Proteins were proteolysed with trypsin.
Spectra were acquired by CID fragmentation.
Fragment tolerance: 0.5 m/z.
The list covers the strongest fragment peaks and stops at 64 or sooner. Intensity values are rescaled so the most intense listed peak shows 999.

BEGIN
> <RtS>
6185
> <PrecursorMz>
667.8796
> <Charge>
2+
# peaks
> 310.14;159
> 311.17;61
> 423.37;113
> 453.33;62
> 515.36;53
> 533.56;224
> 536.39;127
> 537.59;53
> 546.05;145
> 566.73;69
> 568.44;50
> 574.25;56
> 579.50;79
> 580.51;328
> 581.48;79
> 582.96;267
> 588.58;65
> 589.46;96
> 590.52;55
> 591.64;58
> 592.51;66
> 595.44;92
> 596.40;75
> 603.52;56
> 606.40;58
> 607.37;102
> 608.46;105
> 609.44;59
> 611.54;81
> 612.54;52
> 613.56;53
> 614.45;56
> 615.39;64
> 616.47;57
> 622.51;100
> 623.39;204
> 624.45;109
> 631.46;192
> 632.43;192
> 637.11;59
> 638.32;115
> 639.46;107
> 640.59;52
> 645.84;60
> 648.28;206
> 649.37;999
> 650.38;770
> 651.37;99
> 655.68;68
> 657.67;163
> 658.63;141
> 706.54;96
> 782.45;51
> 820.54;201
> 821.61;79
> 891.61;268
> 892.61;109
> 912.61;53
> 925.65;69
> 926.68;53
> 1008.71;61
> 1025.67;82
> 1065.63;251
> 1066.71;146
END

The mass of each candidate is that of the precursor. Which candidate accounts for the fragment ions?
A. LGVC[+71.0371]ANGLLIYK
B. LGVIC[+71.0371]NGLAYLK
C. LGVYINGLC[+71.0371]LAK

Option A, LGVC[+71.0371]ANGLLIYK. b and y ions that find a matching peak: 14 for A, 7 for B and 5 for C.

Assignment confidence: 90%
Matched peaks: {"y2": 310.14, "y3": 423.37, "b5": 515.36, "y9++": 533.56, "y4": 536.39, "y10++": 582.96, "y11++": 611.54, "y5-H2O": 631.46, "y5-NH3": 632.43, "y5": 649.37, "y6": 706.54, "b8-NH3": 782.45, "y7": 820.54, "y7 isotope": 821.61, "y8": 891.61, "y8 isotope": 892.61, "b9": 912.61, "b10": 1025.67, "y9": 1065.63, "y9 isotope": 1066.71}